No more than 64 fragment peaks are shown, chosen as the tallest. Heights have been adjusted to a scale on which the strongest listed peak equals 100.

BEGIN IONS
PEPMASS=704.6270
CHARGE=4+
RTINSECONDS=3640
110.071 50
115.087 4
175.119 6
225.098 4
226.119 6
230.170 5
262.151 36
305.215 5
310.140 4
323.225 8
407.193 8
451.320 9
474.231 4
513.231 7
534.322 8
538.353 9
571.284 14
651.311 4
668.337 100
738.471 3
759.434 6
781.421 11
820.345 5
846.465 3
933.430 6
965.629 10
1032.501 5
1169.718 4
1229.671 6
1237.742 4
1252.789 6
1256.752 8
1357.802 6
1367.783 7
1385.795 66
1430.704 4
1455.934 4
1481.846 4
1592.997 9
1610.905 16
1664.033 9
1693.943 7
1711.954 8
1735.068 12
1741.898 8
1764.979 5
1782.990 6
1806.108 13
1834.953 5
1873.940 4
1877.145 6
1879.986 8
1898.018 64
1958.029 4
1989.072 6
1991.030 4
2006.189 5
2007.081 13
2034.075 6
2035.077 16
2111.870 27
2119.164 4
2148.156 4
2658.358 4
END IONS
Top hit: (+304.21)-LK(+304.21)DFGSEPQTADHLPPPDSR (high, 99%)
Mods: a TMTpro tag on the N-terminus and a TMTpro tag on K2 | Formula: C112[13C]14H197N29[15N]4O39 | Theoretical neutral mass: 2814.4798 Da | Error: -0.3 ppm | Bonds covered: 14 of 19 | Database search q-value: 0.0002 | Order not shown by the fragments: L1-D3, F4-G5, P8-Q9, P17-D18
Annotated peaks:
668.337  y6
1385.795  b7
1898.018  b12
110.071  imm. H
262.151  y2
2035.077  b13
1610.905  b9
571.284  y5
2007.081  a13
781.421  y7
965.629  b3
1711.954  b10
1256.752  b6
407.193  internal PPPD
513.231  internal PQTAD
1693.943  b10-H2O
1367.783  b7-H2O
226.119  internal PQ
1782.990  b11
1357.802  a7
175.119  y1
1764.979  b11-H2O
305.215  intact tag
651.311  y6-NH3
310.140  internal PPD
1169.718  b5
1430.704  y13
474.231  y4
2148.156  b14

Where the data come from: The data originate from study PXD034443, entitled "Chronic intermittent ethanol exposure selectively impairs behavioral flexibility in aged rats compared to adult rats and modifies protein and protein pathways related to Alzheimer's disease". Species of origin: Rattus norvegicus. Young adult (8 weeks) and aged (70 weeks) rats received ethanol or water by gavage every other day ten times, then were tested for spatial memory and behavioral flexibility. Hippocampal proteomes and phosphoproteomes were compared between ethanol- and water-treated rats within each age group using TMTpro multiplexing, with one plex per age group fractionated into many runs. Experimental condition: material: hippocampus; time: young adult (8 weeks old at start); tmt mix: ethanol gavage and water gavage rats; fraction: 3. Digestion was done with trypsin. Spectra were acquired on Q Exactive HF.